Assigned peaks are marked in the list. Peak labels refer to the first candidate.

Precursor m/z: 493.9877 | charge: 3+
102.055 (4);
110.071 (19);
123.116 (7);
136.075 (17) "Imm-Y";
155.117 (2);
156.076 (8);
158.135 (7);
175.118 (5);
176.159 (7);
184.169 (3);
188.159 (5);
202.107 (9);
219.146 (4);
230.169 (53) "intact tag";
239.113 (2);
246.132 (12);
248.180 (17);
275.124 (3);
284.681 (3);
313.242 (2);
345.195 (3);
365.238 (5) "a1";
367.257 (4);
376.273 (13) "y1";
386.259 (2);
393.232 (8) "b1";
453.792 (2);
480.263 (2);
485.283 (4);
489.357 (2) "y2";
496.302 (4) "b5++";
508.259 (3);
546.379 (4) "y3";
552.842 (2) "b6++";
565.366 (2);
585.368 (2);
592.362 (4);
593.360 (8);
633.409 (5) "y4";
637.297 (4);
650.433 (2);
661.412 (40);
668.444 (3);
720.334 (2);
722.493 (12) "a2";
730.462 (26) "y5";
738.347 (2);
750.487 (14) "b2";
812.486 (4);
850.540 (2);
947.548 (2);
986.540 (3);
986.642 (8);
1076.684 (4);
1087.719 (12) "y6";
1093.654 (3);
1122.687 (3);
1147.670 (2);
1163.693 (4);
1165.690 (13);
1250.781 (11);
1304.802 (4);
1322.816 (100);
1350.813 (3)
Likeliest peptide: [TMT6plex]-YK[TMT6plex]PSGIK[TMT6plex] (confidence 99%)
Mods: a TMT 6/10/11-plex tag on the N-terminus, a TMT 6/10/11-plex tag on K2 and a TMT 6/10/11-plex tag on K7
Formula: C61[13C]12H121N12[15N]3O16
Cleavages seen: 6 of 6
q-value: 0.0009
Source protein: Replication factor C subunit 1 (NEMVEDRAFT_v1g132328, A7SUL3)
Location: 229-235

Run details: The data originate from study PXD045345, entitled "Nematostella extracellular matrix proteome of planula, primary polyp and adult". Species of origin: Nematostella vectensis. Sample details: material: decellularized mesoglea (extracellular matrix). Digestion was done with trypsin. Note that the instrument was Q Exactive.